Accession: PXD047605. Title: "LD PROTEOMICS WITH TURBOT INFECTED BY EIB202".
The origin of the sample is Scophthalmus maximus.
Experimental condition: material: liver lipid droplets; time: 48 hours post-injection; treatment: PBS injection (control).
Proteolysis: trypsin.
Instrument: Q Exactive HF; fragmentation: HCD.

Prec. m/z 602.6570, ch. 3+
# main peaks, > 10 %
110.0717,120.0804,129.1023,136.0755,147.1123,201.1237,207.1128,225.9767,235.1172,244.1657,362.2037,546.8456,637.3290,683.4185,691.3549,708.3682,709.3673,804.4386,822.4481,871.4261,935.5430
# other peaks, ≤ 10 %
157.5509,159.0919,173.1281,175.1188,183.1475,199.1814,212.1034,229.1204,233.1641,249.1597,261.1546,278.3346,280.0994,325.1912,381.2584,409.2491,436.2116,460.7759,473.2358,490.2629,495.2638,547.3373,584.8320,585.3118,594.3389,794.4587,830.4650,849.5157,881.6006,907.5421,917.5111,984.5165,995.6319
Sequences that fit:
  HPFLVDLLYAFQTGGK (65%)
  HPFIVDLIYAFQTGGK (30%)
These differ only by I and L, which have the same mass.
Neutral mass: 1804.949 Da
Annotation (first sequence): 147.1123 (y1) | 261.1546 (y3) | 362.2037 (y4) | 490.2629 (y5) | 637.3290 (y6) | 708.3682 (y7) | 871.4261 (y8) | 436.2116 (y8++) | 984.5165 (y9) | 235.1172 (b2) | 495.2638 (b4) | 594.3389 (b5) | 709.3673 (b6) | 822.4481 (b7) | 935.5430 (b8) | 585.3118 (b10++) | 129.1023 (y1-H2O) | 473.2358 (y5-NH3) | 691.3549 (b6-H2O) | 804.4386 (b7-H2O) | 917.5111 (b8-H2O) | 794.4587 (a7) | 907.5421 (a8) | 110.0717 (imm(H)) | 120.0804 (imm(F)) | 136.0755 (imm(Y))